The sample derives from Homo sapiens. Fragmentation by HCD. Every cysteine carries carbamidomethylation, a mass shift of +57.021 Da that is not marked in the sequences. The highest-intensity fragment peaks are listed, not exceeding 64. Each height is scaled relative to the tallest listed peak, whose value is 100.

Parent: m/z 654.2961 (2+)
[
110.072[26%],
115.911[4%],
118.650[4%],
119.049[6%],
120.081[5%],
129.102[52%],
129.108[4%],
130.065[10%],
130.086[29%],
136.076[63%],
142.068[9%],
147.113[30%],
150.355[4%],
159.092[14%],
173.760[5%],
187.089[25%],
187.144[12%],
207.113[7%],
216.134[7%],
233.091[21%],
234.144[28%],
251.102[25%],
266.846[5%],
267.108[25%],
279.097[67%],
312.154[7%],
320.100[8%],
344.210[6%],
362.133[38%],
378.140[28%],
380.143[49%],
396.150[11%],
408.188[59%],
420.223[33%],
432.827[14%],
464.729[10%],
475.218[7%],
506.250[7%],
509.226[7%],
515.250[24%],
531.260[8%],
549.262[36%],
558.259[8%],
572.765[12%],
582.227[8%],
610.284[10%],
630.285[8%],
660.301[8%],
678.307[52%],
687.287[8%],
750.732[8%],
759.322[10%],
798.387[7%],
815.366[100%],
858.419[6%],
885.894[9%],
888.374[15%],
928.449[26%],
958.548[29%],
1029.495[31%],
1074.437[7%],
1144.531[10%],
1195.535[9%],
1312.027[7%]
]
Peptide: YDTLHEEWSK - 99%
Modified residues: none
Formula: C59H82N14O20
Monoisotopic mass: 1306.5830 Da
Bond coverage: 9 of 9
Protein match: Ectoderm-neural cortex protein 1 (ENC1, O14682)
Position in protein: 361-370
Protein's organism: Homo sapiens
Neutral mass: 1306.578 Da
Stretches of unproven order: none
Fragment annotation: 110.072 -> imm. H; 129.102 -> y1-H2O; 130.086 -> y1-NH3; 136.076 -> imm. Y; 147.113 -> y1; 159.092 -> imm. W; 216.134 -> y2-H2O; 234.144 -> y2; 251.102 -> a2; 267.108 -> int HE; 279.097 -> b2; 362.133 -> b3-H2O; 378.140 -> int HEE-H2O; 380.143 -> b3; 396.150 -> int HEE; 408.188 -> y6++; 420.223 -> y3; 464.729 -> y7++; 475.218 -> b4-H2O; 506.250 -> y8-H2O++; 515.250 -> y8++; 531.260 -> y4-H2O; 549.262 -> y4; 572.765 -> y9++; 582.227 -> int HEEW; 630.285 -> b5; 660.301 -> y5-H2O; 678.307 -> y5; 759.322 -> b6; 815.366 -> y6; 888.374 -> b7; 928.449 -> y7; 1029.495 -> y8; 1074.437 -> b8; 1144.531 -> y9